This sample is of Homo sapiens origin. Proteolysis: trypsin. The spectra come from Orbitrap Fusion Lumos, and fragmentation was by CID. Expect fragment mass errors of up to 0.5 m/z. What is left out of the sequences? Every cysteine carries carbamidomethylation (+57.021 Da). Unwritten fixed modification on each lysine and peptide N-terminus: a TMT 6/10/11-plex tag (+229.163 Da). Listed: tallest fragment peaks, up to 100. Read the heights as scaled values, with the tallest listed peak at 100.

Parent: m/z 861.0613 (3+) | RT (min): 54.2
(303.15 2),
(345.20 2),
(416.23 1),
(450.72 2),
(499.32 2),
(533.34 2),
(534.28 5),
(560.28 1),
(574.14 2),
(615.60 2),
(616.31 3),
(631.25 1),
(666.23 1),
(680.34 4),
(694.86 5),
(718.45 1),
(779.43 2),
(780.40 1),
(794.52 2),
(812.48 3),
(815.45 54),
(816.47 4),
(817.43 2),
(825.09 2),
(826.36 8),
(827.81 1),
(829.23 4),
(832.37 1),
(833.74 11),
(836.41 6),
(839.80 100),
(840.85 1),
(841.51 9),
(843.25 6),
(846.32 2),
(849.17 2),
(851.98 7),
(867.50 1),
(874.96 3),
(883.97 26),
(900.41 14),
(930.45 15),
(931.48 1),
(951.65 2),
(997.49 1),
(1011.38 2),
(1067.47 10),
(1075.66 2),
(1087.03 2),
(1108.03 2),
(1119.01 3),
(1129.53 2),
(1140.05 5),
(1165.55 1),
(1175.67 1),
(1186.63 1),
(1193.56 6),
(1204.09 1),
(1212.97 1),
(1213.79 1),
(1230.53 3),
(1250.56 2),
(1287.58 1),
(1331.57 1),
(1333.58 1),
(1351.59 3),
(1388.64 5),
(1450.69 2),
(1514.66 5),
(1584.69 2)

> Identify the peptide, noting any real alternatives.
DGMM[+15.9949]YGPPVGTYHDPSAQEAGR [0.85]; or DGM[+15.9949]MYGPPVGTYHDPSAQEAGR [0.15]

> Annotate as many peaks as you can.
450.72	b6^2
533.34	b3
534.28	y10^2
680.34	b4
694.86	y13^2
815.45	y8
816.47	y8+i
826.36	b13^2
841.51	y16^2
843.25	b5
874.96	b14-18^2
883.97	b14^2
900.41	b6
930.45	y9
931.48	y9+i
1067.47	y10
1119.01	y21^2
1140.05	b19^2
1193.56	b9
1230.53	y11
1331.57	y12
1351.59	b11
1388.64	y13
1514.66	b12
1584.69	y15

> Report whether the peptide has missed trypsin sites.
It has none.